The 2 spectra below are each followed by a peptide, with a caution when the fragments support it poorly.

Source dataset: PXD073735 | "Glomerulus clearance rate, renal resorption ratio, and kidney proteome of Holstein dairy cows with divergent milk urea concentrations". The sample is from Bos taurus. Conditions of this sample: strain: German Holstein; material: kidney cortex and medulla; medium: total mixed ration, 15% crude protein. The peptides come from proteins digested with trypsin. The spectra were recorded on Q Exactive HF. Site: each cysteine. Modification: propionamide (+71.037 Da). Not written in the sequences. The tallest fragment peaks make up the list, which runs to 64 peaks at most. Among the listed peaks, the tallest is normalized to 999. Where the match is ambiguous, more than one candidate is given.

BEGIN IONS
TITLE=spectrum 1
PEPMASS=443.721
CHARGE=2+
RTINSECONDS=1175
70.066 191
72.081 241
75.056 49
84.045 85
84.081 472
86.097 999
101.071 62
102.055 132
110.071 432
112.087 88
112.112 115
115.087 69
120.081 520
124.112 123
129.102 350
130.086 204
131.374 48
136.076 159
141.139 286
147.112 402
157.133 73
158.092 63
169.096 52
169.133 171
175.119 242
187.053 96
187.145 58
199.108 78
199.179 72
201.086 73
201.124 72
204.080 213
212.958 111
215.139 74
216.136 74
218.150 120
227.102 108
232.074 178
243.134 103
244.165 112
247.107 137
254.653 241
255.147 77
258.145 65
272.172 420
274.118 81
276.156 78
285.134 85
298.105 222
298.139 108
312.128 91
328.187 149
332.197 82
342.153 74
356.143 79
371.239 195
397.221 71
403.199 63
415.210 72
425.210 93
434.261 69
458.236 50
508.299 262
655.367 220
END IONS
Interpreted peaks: 175.12 (y1 +R), 272.17 (y2 +P), 371.24 (y3 +V), 508.30 (y4 +H), 254.65 (y4^2+), 655.37 (y5 +F), 328.19 (y5^2+), 415.21 (y6^2+ +C), 232.07 (b2 +GC), 158.09 (y1-NH3), 255.15 (y2-NH3), 204.08 (a2), 70.07 (imm(P)), 72.08 (imm(V)), 110.07 (imm(H)), 112.09 (imm(R-NH3)), 120.08 (imm(F))
Interpretation: GCFHVPR, 0.99
Organism: Bos taurus | Measured neutral mass: 885.427 Da

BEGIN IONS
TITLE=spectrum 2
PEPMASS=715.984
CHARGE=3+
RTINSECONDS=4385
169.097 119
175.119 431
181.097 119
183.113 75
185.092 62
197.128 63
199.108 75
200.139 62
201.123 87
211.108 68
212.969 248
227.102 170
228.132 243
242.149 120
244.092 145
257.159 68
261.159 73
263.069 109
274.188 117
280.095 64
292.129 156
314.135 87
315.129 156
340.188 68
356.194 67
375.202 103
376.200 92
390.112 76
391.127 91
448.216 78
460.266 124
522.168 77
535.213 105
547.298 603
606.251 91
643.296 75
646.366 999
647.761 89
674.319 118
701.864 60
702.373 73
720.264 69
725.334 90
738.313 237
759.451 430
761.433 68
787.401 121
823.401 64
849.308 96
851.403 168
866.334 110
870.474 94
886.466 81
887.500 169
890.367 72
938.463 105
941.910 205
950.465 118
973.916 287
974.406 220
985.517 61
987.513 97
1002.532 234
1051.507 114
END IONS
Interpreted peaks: 175.12 (y1 +R), 274.19 (y2 +V), 460.27 (y3 +W), 547.30 (y4 +S), 646.37 (y5 +V), 759.45 (y6 +I), 1002.53 (y8 +DQ), 292.13 (b2 +YQ), 535.21 (b4 +NE), 606.25 (b5 +A), 866.33 (b7 +ME), 257.16 (y2-NH3), 870.47 (y7-NH3), 985.52 (y8-NH3), 720.26 (b6-NH3), 849.31 (b7-NH3), 242.15 (QI internal), 244.09 (NE internal), 263.07 (M(ox)D internal), 315.13 (NEA internal), 391.13 (M(ox)DQ internal), 522.17 (MM(ox)DQ internal)
Interpretation: YQNEAMEMM(ox)DQIVSWVR, 0.55 / YQNEAMEM(ox)MDQIVSWVR, 0.40
Organism: Bos taurus | Measured neutral mass: 2144.930 Da